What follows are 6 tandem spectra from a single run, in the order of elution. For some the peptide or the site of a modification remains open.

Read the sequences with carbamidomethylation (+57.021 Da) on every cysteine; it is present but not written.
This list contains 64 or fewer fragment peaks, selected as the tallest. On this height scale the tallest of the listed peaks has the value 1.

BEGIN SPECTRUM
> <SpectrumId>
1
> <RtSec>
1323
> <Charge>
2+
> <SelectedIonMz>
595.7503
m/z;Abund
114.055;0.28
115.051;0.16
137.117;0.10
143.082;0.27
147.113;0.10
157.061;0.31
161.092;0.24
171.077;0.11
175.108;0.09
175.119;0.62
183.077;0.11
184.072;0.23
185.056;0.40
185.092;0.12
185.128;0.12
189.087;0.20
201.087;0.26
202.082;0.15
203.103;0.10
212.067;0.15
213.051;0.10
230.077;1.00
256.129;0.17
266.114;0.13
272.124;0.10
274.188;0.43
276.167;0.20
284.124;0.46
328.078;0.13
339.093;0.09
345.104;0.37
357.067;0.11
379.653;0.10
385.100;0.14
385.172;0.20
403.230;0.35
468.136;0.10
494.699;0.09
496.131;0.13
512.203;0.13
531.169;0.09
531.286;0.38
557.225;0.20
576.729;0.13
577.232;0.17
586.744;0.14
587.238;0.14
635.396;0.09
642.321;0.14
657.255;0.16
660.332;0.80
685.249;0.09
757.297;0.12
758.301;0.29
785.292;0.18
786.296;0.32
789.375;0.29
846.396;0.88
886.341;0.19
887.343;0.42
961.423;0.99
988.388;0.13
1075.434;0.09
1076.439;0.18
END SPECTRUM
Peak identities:
175.119: y1 +R
274.188: y2 +V
403.230: y3 +E
531.286: y4 +Q
660.332: y5 +E
789.375: y6 +E
846.396: y7 +G
961.423: y8 +D
230.077: b2 +NN(deam)
345.104: b3 +D
531.169: b5 +GE
642.321: y5-H2O
212.067: b2-H2O
213.051: b2-NH3
328.078: b3-NH3
385.100: b4-NH3
202.082: a2
586.744: prec-H2O++
587.238: prec-NH3++
Best candidate: NN(deam)DGEEQEVR [70%]; N(deam)NDGEEQEVR [25%]
The peaks do not settle the modification site.

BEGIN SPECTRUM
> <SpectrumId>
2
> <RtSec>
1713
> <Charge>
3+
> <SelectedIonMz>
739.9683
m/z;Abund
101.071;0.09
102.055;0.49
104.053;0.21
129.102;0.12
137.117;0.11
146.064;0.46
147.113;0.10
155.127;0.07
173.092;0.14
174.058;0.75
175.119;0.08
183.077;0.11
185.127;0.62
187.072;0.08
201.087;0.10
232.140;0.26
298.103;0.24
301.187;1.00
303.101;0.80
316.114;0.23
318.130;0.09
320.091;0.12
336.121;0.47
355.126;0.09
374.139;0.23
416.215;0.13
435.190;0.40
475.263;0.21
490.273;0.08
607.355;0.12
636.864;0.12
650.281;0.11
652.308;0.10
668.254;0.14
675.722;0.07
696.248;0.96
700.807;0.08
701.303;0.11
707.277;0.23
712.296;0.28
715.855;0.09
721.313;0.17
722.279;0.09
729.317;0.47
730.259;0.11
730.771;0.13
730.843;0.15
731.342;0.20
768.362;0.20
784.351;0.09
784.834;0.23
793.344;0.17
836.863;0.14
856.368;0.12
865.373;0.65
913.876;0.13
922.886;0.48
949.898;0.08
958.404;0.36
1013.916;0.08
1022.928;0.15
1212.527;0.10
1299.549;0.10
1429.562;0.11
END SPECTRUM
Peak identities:
147.113: y1 +K
301.187: y3 +PG
416.215: y4 +D
768.362: y7 +SQH
1212.527: y12
1299.549: y13 +S
650.281: y13++
700.807: y14++ +T
729.317: y15++ +G
793.344: y16++ +Q
836.863: y17++ +S
865.373: y18++ +G
129.102: y1-H2O
784.834: y16-NH3++
856.368: y18-H2O++
913.876: y19-NH3++
1013.916: y21-NH3++
101.071: imm. Q
102.055: imm. E
104.053: imm. M
701.303: y14++ isotope
Best candidate: (carb)-MEANGSQGTSGSANDSQHDPGK [90%]
Modifications: carbamylation on the N-terminus

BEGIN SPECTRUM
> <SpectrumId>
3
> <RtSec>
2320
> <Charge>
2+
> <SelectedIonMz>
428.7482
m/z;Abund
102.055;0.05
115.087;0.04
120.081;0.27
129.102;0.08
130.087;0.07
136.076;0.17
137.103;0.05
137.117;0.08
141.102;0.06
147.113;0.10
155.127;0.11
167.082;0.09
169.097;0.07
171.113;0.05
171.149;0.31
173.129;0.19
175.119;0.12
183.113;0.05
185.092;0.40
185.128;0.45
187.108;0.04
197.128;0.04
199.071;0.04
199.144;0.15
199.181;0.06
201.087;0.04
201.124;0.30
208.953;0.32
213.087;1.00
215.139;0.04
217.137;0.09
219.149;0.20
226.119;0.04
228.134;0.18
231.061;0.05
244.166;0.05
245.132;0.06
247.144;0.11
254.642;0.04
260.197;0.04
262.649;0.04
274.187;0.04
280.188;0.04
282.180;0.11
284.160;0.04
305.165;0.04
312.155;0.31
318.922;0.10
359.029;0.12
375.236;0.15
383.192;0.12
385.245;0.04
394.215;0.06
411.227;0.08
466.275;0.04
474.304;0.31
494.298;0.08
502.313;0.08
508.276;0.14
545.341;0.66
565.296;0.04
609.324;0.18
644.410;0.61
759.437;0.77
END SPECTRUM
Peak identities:
175.119: y1 +R
375.236: y3 +LS
474.304: y4 +V
545.341: y5 +A
644.410: y6 +V
759.437: y7 +N(deam)
213.087: b2 +PN(deam)
312.155: b3 +V
383.192: b4 +A
185.092: a2
284.160: a3
171.113: int. VA
173.129: int. LS-CO
183.113: int. LS-H2O
201.124: int. LS
Best candidate: PN(deam)VAVLSR [99%]
Modifications: deamidation on N2

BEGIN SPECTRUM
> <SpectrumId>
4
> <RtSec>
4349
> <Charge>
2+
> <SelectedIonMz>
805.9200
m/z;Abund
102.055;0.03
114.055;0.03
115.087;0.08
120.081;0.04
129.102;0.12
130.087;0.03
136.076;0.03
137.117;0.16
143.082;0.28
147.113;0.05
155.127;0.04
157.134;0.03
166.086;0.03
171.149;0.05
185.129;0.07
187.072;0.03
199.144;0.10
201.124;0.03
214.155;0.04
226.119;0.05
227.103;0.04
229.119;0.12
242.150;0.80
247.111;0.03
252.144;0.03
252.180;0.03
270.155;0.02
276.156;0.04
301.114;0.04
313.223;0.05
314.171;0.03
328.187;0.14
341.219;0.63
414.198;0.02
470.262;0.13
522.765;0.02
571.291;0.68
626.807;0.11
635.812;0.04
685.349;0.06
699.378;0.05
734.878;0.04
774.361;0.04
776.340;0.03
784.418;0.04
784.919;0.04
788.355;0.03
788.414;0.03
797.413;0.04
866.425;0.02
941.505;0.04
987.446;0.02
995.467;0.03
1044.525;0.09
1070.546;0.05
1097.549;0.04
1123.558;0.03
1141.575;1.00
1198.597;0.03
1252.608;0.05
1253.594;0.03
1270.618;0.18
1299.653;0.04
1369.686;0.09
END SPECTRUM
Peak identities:
147.113: y1 +K
276.156: y2 +E
1044.525: y9
522.765: y9++
1141.575: y10 +P
571.291: y10++
1270.618: y11 +E
635.812: y11++
1369.686: y12 +V
685.349: y12++
734.878: y13++ +V
143.082: b1 +(carb)-V
242.150: b2 +V
341.219: b3 +V
470.262: b4 +E
129.102: y1-H2O
130.087: y1-NH3
1123.558: y10-H2O
1252.608: y11-H2O
1253.594: y11-NH3
626.807: y11-H2O++
115.087: a1
214.155: a2
313.223: a3
171.149: int. VV-CO
187.072: int. EG
199.144: int. VV
201.124: int. VE-CO
227.103: int. EP
229.119: int. VE
328.187: int. VVE
102.055: imm. E
Best candidate: (carb)-VVVEPPEGEEKVEK [99%]
Modifications: carbamylation on the N-terminus

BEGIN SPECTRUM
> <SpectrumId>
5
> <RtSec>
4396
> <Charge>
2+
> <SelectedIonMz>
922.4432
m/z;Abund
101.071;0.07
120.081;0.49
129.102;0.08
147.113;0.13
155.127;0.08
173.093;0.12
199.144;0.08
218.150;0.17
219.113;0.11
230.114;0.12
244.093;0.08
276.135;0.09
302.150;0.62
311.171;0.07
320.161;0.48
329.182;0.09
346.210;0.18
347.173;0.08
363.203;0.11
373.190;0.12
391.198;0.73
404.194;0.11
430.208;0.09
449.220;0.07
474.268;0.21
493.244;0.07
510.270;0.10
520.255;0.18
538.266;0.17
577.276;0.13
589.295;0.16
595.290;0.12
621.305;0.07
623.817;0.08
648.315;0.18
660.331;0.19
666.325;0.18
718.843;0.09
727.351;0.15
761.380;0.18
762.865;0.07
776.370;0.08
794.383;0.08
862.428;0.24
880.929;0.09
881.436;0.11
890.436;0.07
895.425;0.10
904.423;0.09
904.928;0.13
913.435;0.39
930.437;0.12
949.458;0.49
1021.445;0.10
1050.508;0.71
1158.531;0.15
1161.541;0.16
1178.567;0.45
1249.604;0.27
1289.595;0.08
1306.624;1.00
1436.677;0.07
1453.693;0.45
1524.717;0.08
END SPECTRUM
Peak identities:
147.113: y1 +K
218.150: y2 +A
346.210: y4 +GA
474.268: y5 +Q
589.295: y6 +D
660.331: y7 +A
761.380: y8 +T
862.428: y9 +T
949.458: y10 +S
1050.508: y11 +T
1178.567: y12 +Q
1249.604: y13 +A
1306.624: y14 +G
1453.693: y15 +F
727.351: y15++
762.865: y16++ +A
173.093: b2 +AT
320.161: b3 +F
391.198: b4 +A
538.266: b5 +F
595.290: b6 +G
666.325: b7 +A
794.383: b8 +Q
895.425: b9 +T
129.102: y1-H2O
329.182: y4-NH3
1161.541: y12-NH3
1289.595: y14-NH3
1436.677: y15-NH3
718.843: y15-NH3++
302.150: b3-H2O
373.190: b4-H2O
520.255: b5-H2O
577.276: b6-H2O
648.315: b7-H2O
776.370: b8-H2O
363.203: a4
510.270: a5
913.435: prec-H2O++
219.113: int. FA
230.114: int. QT
244.093: int. DQ
276.135: int. AFG
347.173: int. AFGA
404.194: int. FGAQ
101.071: imm. Q
120.081: imm. F
Best candidate: ATFAFGAQTSTTADQGAAK [99%]
Modifications: none

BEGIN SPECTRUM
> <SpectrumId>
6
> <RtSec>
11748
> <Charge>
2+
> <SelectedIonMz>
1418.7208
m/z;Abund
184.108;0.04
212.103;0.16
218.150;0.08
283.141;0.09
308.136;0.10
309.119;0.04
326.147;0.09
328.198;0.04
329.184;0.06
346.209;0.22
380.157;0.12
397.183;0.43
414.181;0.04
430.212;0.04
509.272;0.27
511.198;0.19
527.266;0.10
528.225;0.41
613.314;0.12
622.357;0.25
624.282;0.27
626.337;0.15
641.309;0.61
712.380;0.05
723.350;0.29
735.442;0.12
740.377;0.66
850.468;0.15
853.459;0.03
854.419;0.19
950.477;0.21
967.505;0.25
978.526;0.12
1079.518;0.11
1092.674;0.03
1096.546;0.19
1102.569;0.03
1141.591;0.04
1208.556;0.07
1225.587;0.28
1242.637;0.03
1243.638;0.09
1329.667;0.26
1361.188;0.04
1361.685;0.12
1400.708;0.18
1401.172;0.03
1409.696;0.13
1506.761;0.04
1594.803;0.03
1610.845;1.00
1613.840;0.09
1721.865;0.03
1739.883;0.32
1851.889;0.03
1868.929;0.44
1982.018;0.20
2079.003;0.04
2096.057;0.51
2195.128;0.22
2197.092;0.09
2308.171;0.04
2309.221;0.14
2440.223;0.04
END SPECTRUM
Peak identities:
218.150: y2 +AK
346.209: y3 +Q
509.272: y4 +Y
622.357: y5 +L
735.442: y6 +I
850.468: y7 +D
978.526: y8 +Q
1141.591: y9 +Y
1242.637: y10 +T
1329.667: y11 +S
1400.708: y12 +A
1610.845: y14 +PL
1739.883: y15 +E
1868.929: y16 +E
1982.018: y17 +L
2096.057: y18 +N
2195.128: y19 +V
1361.188: y24++
212.103: b2 +NP
326.147: b3 +N
397.183: b4 +A
528.225: b5 +M
641.309: b6 +L
740.377: b7 +V
854.419: b8 +N
967.505: b9 +L
1096.546: b10 +E
1225.587: b11 +E
1506.761: b14 +PLA
328.198: y3-H2O
329.184: y3-NH3
1721.865: y15-H2O
1851.889: y16-NH3
308.136: b3-H2O
309.119: b3-NH3
380.157: b4-NH3
511.198: b5-NH3
624.282: b6-NH3
723.350: b7-NH3
950.477: b9-NH3
1079.518: b10-NH3
1208.556: b11-NH3
184.108: a2
613.314: a6
712.380: a7
1409.696: prec-NH3++
283.141: int. PNA
414.181: int. PNAM
430.212: int. NAML
527.266: int. PNAML
626.337: int. PNAMLV
1243.638: y10 isotope
1361.685: y24++ isotope
Best candidate: NPNAMLVNLEEPLASTYQDILYQAK selected as M+1 [90%]
Modifications: none

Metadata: Sample origin: Homo sapiens. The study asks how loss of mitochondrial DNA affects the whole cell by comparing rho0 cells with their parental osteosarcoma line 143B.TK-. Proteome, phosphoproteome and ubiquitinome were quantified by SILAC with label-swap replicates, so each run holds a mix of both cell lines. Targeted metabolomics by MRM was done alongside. Digestion: trypsin. The peptide ions were fragmented by HCD.